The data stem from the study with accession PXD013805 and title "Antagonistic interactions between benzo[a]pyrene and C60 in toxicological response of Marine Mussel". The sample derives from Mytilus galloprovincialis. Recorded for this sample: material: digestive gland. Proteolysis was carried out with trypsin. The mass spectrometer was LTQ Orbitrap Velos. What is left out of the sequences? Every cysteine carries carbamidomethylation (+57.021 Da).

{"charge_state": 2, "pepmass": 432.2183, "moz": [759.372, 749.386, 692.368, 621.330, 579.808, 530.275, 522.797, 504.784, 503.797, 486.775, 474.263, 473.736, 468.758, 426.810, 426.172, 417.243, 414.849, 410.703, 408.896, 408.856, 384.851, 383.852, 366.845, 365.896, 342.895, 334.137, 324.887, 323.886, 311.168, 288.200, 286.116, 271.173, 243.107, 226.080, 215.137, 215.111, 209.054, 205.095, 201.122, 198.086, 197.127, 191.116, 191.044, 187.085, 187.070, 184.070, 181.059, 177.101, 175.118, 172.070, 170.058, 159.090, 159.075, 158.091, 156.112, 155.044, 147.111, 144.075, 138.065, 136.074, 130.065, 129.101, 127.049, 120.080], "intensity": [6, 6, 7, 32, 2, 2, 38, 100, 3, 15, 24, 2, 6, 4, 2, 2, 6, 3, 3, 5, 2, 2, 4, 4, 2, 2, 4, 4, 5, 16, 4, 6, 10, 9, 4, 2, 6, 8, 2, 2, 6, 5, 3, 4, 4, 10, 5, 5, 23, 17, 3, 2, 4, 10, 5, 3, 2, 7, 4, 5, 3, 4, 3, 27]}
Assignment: NGAFGEIR
Confidence in the match: 0.99
Next best: nothing close
Modifications: none | Chemical formula: C37H58N12O12 | Mass error: -8.9 ppm | Cleavages seen: 7 of 7 | Protein's organism: Mytilus galloprovincialis | Observed mass: 862.422 Da | Stretches of unproven order: none
Peak assignments:
621.330 y5
120.080 imm(F)
474.263 y4
175.118 y1
172.070 b2
288.200 y2
158.091 y1-NH3
243.107 b3
226.080 b3-NH3
144.075 a2
692.368 y6
749.386 y7
271.173 y2-NH3
311.168 y5²⁺
155.044 b2-NH3
334.137 int FGE
417.243 y3
215.111 a3